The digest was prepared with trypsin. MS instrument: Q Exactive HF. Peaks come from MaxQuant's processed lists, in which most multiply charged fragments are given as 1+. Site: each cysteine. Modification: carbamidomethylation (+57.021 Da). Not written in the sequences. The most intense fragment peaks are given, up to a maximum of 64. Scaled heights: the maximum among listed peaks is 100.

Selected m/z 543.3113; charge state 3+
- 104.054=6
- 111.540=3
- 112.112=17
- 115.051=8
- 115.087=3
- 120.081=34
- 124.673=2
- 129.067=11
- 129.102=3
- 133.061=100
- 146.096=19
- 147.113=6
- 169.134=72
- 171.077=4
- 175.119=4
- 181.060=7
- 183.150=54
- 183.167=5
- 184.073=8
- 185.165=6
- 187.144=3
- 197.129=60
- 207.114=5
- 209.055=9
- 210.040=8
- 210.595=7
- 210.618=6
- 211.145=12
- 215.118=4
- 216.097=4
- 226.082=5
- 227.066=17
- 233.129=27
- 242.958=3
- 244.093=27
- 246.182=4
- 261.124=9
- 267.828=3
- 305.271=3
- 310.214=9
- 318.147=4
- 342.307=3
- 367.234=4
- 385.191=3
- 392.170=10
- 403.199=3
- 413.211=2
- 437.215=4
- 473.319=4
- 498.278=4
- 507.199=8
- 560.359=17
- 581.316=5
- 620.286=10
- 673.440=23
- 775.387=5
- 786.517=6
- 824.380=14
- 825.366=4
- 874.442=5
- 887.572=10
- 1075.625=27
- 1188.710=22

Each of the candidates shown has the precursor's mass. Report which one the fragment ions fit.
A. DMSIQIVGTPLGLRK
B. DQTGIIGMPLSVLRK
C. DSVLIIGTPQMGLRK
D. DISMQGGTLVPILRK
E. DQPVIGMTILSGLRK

E, which is DQPVIGMTILSGLRK. Looking at matched b and y ions, we get 2 for A, 2 for B, 2 for C, 1 for D and 9 for E.

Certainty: 99%
Explained peaks: 104.05 imm(M), 129.10 y1-H2O, 147.11 y1, 216.10 a2, 226.08 b2-H2O, 227.07 b2-NH3, 244.09 b2, 310.21 int. PVI, 367.23 int. PVIG, 403.20 int. IGMT, 473.32 y4, 498.28 int. PVIGM, 560.36 y5, 673.44 y6, 786.52 y7, 825.37 b8-NH3, 887.57 y8, 1075.63 y10, 1188.71 y11